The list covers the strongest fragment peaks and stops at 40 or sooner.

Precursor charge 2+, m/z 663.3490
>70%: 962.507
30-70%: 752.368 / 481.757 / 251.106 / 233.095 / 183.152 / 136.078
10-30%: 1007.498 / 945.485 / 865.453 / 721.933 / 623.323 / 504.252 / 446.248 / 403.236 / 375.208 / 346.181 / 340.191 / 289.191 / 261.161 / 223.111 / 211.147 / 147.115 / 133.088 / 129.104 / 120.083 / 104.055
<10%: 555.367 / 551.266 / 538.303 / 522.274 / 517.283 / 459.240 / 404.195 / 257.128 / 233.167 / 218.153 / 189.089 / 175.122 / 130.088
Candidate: YSLPIETNFNK
Certainty: 0.99
Alternative assignments: nothing close
Molecular formula: C61H92N14O19
Calculated mass: 1324.6663 Da
Share of listed intensity explained: 71%
Cleavages seen: 8 of 10
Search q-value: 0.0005
Measured neutral mass: 1324.683 Da
Residues the ladder does not order: Y1-S2, N8-F9
Peaks accounted for: 147.115 y1; 261.161 y2; 522.274 y4; 623.323 y5; 752.368 y6; 865.453 y7; 962.507 y8; 481.757 y8(2+); 538.303 y9(2+); 251.106 b2; 129.104 y1-18; 130.088 y1-17; 945.485 y8-17; 233.095 b2-18; 346.181 b3-18; 223.111 a2; 183.152 internal-LP-28; 211.147 internal-LP; 340.191 internal-PIE; 120.083 imm F; 136.078 imm Y

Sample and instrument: Conditions of this sample: material: bacterial cells; medium: meat simulation medium; time: exponential growth phase. Proteolysis was carried out with trypsin. Instrument used: Q Exactive HF-X. Fragmentation used: HCD.